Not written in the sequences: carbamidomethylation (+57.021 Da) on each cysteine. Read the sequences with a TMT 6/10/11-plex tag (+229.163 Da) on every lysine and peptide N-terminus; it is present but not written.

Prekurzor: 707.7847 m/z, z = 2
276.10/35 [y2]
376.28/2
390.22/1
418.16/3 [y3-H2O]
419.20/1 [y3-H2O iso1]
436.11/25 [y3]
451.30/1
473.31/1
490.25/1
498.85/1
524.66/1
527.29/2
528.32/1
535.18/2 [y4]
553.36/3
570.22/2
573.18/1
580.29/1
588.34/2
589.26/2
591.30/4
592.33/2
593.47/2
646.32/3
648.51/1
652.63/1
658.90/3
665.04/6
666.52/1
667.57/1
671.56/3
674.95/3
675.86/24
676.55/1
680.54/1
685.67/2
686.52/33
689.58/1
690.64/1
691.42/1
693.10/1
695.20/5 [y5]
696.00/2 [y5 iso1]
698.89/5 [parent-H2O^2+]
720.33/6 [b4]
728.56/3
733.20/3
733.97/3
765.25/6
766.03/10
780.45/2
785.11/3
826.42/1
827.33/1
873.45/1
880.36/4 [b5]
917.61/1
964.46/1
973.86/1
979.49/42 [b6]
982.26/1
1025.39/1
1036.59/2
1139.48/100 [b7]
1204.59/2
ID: CCGLCVCPC
Confidence in the match: 99%
PTMs: only the fixed ones
Formula: C51[13C]4H92N15[15N]O17S5
Monoisotopic mass: 1413.5534 Da
Precursor mass error: +1.0 ppm
Share of listed intensity explained: 59%
Bonds covered: 4 of 8
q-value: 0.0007
Protein match: Synaptosomal-associated protein 23 (SNAP23, O00161)
Location: 79-87
Neutral mass: 1413.555 Da

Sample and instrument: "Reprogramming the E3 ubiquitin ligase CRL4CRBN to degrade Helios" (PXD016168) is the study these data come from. organism=Homo sapiens. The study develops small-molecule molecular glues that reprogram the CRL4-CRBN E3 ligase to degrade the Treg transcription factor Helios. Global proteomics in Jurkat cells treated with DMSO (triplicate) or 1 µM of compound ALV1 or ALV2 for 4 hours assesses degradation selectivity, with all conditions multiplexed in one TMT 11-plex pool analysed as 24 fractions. Sample conditions: run type: fraction series; strain: Jurkat; material: cells; health: T-cell acute lymphoblastic leukemia cell line; time: 4 hours; tmt channels: vehicle (DMSO) x3, ALV1 1 µM, ALV2 1 µM; fraction: 6. Proteolysis: trypsin. Tandem mass spectra were obtained on Orbitrap Fusion Lumos by means of CID fragmentation. Fragment tolerance: 0.5 m/z.